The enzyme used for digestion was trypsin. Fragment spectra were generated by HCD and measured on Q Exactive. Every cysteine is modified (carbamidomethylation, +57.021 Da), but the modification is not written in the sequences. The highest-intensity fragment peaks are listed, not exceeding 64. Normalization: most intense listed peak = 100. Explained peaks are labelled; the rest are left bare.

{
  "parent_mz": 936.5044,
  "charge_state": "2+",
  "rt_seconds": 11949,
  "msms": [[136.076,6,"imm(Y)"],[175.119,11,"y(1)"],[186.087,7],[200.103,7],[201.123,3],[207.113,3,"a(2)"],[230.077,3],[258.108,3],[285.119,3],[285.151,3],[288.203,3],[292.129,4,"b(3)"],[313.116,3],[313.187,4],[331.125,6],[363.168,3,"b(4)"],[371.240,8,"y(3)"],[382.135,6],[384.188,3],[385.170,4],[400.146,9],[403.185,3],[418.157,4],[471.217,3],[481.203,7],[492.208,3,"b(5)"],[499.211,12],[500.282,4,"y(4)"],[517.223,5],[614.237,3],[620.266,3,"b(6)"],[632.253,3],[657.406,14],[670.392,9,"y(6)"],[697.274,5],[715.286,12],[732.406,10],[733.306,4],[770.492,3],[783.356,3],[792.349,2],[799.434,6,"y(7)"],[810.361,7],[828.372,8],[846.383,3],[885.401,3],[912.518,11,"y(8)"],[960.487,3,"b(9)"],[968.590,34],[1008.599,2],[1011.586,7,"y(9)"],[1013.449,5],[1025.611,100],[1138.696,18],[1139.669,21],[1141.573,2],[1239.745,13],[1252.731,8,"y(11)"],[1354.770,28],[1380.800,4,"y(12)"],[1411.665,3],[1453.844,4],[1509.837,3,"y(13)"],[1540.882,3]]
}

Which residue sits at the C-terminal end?
It is arginine (R).

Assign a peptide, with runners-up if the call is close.
AYGAEQIQVLEGLEPVR
Probability: 99%

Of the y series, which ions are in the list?
y1, y3, y4, y6, y7, y8, y9, y11, y12 and y13.

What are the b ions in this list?
b3, b4, b5, b6 and b9.

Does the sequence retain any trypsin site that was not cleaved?
Zero.